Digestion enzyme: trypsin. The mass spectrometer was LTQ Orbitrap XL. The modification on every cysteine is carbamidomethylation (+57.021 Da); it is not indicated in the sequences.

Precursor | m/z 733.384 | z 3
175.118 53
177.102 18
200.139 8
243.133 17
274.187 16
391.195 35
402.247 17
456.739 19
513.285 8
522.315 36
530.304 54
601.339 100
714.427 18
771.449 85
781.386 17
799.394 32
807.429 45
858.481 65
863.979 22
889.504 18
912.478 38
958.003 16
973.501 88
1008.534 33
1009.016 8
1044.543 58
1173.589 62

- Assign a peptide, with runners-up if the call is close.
  QVNDAVTALIEADSGLAQQVR (0.99)

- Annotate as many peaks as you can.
  175.12 → y1+
200.14 → a2+
243.13 → internal IE
274.19 → y2+
402.25 → y3+
513.29 → y4-NH3+
530.30 → y4+
601.34 → y5+
714.43 → y6+
771.45 → y7+
781.39 → b8-H2O+
799.39 → b8+
858.48 → y8+
912.48 → b9+
973.50 → y9+
1008.53 → b10-NH3+
1044.54 → y10+
1173.59 → y11+

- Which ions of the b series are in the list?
  b8 and b9.

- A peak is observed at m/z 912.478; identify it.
  The ion b9+ accounts for m/z 912.478: the first 9 residues (QVNDAVTAL), charge 1+.